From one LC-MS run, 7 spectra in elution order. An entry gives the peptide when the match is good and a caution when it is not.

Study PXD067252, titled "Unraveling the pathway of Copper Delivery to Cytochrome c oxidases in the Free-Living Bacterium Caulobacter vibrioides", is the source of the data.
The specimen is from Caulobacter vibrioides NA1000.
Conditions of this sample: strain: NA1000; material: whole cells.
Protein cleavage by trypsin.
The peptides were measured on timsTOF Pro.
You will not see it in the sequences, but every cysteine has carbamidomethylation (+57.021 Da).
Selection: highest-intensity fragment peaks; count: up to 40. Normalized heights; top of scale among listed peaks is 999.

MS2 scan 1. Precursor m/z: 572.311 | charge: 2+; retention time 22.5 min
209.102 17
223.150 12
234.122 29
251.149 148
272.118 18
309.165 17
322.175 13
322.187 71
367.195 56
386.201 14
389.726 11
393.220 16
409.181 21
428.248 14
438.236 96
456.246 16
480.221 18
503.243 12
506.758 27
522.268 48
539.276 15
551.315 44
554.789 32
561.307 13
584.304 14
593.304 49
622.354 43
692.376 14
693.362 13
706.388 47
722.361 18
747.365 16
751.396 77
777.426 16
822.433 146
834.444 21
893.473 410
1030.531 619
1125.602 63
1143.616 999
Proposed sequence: none found

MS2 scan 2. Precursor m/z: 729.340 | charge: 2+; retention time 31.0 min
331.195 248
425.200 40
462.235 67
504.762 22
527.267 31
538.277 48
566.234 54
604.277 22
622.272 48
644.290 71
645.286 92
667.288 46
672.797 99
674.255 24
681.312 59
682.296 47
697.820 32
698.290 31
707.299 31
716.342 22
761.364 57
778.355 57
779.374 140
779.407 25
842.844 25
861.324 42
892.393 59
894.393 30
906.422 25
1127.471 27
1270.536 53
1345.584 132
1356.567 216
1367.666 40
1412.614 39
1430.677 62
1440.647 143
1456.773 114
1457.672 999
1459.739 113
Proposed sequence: unknown

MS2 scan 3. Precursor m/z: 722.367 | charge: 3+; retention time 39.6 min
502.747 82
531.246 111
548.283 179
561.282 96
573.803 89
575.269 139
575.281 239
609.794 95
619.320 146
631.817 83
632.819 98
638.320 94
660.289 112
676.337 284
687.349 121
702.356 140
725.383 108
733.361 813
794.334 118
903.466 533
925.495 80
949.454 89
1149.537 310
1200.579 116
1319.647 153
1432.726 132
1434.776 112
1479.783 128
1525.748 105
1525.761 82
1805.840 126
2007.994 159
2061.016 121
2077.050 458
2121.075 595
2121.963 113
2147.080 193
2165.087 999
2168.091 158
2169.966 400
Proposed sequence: unknown

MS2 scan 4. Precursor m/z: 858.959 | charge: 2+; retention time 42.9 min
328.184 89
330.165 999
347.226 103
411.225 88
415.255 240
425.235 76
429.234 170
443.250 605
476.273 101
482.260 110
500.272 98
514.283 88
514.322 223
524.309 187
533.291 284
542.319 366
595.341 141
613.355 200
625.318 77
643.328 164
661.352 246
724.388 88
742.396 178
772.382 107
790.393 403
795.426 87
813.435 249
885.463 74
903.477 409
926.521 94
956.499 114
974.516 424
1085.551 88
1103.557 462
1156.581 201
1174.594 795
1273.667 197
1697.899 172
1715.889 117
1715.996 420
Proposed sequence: unassigned
Part of the spectrum fits: TLDLVAEALEQGETVK (2+), giving 330.165 b3, 347.226 y3, 443.250 b4, 476.273 y4, 533.291 y5, 542.319 b5, 613.355 b6, 661.352 y6, 742.396 b7, 790.393 y7, 813.435 b8, 903.477 y8, 926.521 b9, 974.516 y9, 1103.557 y10, 1174.594 y11, 1273.667 y12

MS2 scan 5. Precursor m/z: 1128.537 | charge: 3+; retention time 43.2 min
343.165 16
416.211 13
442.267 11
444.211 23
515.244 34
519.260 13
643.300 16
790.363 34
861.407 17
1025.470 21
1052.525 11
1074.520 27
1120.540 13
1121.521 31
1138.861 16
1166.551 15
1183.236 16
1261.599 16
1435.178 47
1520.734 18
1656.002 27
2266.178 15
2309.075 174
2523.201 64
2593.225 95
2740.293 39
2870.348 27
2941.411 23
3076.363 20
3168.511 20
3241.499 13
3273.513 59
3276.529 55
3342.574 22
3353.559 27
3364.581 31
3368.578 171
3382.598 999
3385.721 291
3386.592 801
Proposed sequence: no peptide assigned
Part of the spectrum fits: DVGATAQFAGGVPAMCDGVTQGRPGMELSLFSR (3+), giving 444.211 b5, 515.244 b6, 643.300 b7, 861.407 b9, 1074.520 b12, 2309.075 y21, 2593.225 y25, 2740.293 y26, 3168.511 y31

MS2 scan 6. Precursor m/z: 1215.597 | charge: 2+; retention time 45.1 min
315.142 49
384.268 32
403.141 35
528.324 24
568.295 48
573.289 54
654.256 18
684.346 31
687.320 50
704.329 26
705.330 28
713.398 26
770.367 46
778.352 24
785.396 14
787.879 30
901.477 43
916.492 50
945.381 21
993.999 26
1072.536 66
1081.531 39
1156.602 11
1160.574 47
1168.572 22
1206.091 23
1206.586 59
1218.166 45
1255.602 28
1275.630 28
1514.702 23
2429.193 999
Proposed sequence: unknown

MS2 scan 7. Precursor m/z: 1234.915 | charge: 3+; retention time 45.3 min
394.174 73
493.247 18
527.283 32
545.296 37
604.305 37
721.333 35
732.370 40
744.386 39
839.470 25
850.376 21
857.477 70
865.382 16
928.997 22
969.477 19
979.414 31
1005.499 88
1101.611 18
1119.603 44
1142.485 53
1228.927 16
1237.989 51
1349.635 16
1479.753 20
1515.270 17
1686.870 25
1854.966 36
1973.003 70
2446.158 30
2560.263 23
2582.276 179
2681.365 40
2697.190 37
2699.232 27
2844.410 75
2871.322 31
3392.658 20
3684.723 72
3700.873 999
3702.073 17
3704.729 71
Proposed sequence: unassigned
Part of the spectrum fits: GGAGYVVQTTAPMNIGGEVAVNSCLLYEEGGNVSCK (3+), giving 394.174 y3, 493.247 y4, 604.305 b7, 721.333 y7, 732.370 b8, 850.376 y8, 979.414 y9, 1005.499 b11, 1142.485 y10, 2560.263 b26